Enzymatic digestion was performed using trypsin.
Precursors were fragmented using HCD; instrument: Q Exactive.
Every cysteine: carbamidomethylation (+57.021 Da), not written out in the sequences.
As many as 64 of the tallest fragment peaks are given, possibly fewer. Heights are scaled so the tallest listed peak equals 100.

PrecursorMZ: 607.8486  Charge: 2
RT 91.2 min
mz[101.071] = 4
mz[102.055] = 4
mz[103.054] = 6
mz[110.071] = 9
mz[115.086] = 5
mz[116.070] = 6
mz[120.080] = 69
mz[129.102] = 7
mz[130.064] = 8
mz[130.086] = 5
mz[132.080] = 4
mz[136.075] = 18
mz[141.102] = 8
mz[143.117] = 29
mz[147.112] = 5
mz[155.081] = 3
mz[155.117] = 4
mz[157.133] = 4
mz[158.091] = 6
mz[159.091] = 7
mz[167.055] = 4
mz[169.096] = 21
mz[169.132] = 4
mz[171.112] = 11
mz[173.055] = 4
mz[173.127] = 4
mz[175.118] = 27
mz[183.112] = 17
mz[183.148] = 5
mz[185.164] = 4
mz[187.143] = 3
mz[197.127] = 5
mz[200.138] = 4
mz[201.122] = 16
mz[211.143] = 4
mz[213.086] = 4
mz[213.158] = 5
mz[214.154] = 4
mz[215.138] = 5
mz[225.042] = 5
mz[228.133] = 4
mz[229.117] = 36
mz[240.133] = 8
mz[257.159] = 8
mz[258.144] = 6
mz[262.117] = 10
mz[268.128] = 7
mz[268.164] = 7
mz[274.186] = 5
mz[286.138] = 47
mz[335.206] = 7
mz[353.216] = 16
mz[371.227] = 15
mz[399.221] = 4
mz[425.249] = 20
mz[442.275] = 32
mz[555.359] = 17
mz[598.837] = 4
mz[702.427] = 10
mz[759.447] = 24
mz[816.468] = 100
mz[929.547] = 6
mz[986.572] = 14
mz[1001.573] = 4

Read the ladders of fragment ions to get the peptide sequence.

With m/z 607.8486 and charge 2+, the precursor has a neutral mass of 1213.683 Da.

y ladder as read from the C-terminus, with water plus a proton (19.018) as the base:
y1 175.118: +156.100 = R
y2 274.186: +99.068 = V
y4 442.275: +168.089 = a gap, perhaps A + P
y5 555.359: +113.084 = L/I
y6 702.427: +147.068 = F
y7 759.447: +57.020 = G
y8 816.468: +57.021 = G
y9 929.547: +113.079 = L/I
y10 986.572: +57.025 = G
The last y ion falls 228.12 short of MH+, which corresponds to a gap, perhaps D + L/I, or E + V

Take a proton (1.007) as the start and read the b series from the N-terminus:
b2 229.117: +228.110 = a gap, perhaps D + L/I, or E + V, or M + P
b3 286.138: +57.021 = G
b4 399.221: +113.083 = L/I

That gives [gap 228.110]GLGGFL[gap 168.089]VR; these steps do not settle the rest. Each L may be isoleucine.

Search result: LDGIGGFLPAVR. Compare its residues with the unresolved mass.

LD weighs 228.111, for the gap of 228.110.
PA weighs 168.090, for the gap of 168.089.
The whole peptide comes to 1213.682 Da, against 1213.683 measured.

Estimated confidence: very high, 99%
Identified fragments:
816.468: y8
120.080: immonium F
286.138: b3
229.117: b2
442.275: y4
143.117: internal GI-CO
175.118: y1
759.447: y7
169.096: internal PA
425.249: y4-NH3
555.359: y5
201.122: a2
371.227: a4
986.572: y10
171.112: internal GI
262.117: internal GGF
702.427: y6
257.159: y2-NH3
141.102: internal PA-CO
268.164: internal PAV
268.128: b3-H2O
929.547: y9
158.091: y1-NH3
258.144: a3
274.186: y2
183.148: internal LP-CO
228.133: internal GIG
399.221: b4
211.143: internal LP
598.837: p-H2O^2+
173.055: internal DG